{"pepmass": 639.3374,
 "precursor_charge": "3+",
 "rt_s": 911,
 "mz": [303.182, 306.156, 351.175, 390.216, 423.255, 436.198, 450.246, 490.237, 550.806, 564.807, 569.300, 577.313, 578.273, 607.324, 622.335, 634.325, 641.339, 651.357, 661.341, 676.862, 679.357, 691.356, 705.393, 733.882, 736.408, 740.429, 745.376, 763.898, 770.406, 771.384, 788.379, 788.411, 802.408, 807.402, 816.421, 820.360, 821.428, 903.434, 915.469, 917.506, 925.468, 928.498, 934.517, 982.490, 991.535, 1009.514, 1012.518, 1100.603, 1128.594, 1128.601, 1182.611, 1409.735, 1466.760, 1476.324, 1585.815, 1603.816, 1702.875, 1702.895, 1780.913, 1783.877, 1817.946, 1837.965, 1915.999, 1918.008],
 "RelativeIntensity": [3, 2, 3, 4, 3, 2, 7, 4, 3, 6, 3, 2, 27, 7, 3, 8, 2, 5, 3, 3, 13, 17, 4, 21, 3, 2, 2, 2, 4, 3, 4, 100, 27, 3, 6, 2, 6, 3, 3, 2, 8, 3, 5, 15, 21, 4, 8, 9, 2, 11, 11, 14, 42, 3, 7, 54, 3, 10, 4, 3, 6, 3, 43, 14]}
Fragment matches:
y3: 303.182
y4: 390.216
y6: 578.273
y7: 691.356
y8: 788.411
y9: 925.468
y10: 982.490
y12: 1182.611
y13 2+: 641.339
y14 2+: 676.862
y15: 1409.735
y16: 1466.760
y16 2+: 733.882
y17: 1603.816
y17 2+: 802.408
y18: 1702.875
b4: 450.246
b9: 821.428
b10: 934.517
b11: 991.535
b12: 1128.594
b12 2+: 564.807
b16 2+: 763.898
y8-H2O: 770.406
y8-NH3: 771.384
y17-H2O: 1585.815
b5-NH3: 490.237
a12: 1100.603
precursor: 1915.999
Ranking:
- VNVHGGAVSLGHPIGMSGAR [favoured, 65%]
- VNVHGGAVSIGHPIGMSGAR [outside chance, 35%]
Leucine and isoleucine cannot be told apart here.

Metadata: The digesting enzyme was trypsin. The mass spectrometer was timsTOF Pro.